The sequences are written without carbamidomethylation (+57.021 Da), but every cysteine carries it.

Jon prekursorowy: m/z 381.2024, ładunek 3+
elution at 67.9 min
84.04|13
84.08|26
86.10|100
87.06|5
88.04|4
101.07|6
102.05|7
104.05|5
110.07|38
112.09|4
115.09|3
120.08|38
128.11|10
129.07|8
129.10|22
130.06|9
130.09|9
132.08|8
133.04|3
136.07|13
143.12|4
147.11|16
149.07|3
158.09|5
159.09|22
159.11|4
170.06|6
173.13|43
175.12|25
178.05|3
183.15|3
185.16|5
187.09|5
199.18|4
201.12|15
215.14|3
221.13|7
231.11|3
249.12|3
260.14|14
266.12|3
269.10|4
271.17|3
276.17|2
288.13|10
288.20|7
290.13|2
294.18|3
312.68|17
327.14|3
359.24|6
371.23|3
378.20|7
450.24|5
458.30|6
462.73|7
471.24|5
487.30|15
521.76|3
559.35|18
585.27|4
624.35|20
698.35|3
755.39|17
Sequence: VTWMHQALR
ID confidence: 0.99
Close rivals: none found
Chemical formula: C51H80N16O12S
Mass error: -0.8 ppm
Intensity explained: 60%
Bonds covered: 8 of 8
Protein: C-terminal binding protein 1 (ctbp1, A0A671VHQ3)
Position in protein: 185-193
Measured neutral mass: 1140.585 Da
Order not fixed by the main ion series: none
Annotated peaks: L/I immonium = 86.10, a2 = 173.13, H immonium = 110.07, y1 = 175.12, W immonium = 159.09, y5 = 624.35, y5 2+ = 312.68, y6 = 755.39, b2 = 201.12, y4 = 487.30, TW-CO internal = 260.14, Q-NH3 immonium = 84.04, TW internal = 288.13, y7-NH3 2+ = 462.73, y2 = 288.20, y6 2+ = 378.20, y3 = 359.24, Q immonium = 101.07, y7 2+ = 471.24, y1-NH3 = 158.09, M immonium = 104.05, HQAL internal = 450.24, R-NH3 immonium = 112.09, MH internal = 269.10, HQ internal = 266.12, y2-NH3 = 271.17, y8 2+ = 521.76

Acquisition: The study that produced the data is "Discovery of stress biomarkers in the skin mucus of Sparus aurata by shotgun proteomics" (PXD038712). Sample organism: Sparus aurata. Skin mucus diluted, solubilised with DTT/EDTA buffer, cleaned up with a 2D clean-up kit, SP3 preparation, trypsin/LysC digestion; nanoLC C18 (50 cm) on Q Exactive, positive DDA top-10 HCD. Recorded for this sample: material: skin mucus; treatment: hypoxia. Proteolysis was carried out with trypsin. Acquisition was done on Q Exactive.